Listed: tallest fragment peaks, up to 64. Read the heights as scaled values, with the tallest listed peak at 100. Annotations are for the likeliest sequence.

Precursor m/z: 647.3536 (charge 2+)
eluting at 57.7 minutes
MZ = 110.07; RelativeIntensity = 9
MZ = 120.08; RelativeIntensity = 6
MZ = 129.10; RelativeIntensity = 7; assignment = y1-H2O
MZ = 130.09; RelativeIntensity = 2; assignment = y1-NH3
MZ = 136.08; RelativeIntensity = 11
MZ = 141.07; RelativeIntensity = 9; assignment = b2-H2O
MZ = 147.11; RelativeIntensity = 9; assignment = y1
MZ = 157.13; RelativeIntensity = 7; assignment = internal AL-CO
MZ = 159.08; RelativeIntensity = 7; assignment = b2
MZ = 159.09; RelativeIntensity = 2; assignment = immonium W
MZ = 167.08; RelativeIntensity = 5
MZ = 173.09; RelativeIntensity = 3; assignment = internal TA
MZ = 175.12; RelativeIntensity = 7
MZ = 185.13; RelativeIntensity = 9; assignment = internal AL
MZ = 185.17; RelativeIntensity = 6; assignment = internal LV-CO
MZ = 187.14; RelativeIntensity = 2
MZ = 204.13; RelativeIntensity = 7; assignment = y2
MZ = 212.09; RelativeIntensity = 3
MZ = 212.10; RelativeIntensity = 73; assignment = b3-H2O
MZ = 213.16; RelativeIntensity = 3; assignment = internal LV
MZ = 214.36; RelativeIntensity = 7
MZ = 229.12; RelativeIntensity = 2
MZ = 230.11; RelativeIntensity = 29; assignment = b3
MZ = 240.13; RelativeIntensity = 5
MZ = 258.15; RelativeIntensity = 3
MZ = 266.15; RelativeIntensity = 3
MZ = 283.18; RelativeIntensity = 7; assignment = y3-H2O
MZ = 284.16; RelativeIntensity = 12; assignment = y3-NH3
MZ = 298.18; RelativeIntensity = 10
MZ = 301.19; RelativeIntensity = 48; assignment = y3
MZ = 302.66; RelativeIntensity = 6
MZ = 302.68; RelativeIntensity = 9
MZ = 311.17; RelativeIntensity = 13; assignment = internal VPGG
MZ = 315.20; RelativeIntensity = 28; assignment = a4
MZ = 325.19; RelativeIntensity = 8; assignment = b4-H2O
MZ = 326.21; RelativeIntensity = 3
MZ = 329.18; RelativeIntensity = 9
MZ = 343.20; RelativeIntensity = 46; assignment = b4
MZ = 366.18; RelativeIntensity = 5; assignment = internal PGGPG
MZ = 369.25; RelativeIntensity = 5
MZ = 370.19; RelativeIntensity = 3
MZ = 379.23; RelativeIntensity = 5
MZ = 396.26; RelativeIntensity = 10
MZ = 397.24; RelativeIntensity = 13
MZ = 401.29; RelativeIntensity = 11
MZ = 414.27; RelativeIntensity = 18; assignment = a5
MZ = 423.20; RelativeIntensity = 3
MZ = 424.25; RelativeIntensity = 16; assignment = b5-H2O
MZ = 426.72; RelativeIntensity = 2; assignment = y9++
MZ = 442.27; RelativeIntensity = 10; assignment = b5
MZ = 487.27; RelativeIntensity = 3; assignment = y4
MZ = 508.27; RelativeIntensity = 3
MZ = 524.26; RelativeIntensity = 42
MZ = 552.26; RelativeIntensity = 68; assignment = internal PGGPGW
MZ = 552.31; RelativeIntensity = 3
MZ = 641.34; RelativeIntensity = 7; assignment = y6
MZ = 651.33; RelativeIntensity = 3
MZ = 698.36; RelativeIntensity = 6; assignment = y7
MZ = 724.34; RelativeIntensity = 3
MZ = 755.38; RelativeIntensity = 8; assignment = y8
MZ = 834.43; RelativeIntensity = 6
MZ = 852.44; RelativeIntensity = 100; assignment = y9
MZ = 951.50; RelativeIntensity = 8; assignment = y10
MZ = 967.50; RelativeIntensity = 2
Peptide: GTALVPGGPGWPGK (99%)
Theoretical neutral mass: 1292.6877 Da
Precursor error: +3.8 ppm
Intensity explained: 73%
Bonds covered: 11 of 13
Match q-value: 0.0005
Precursor neutral mass: 1292.693 Da

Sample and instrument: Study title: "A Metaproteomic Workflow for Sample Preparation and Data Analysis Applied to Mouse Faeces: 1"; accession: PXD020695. Sample conditions: organism: mouse gut metagenome; material: faeces. The digest was prepared with trypsin. Acquisition details: instrument Q Exactive HF, fragmentation HCD.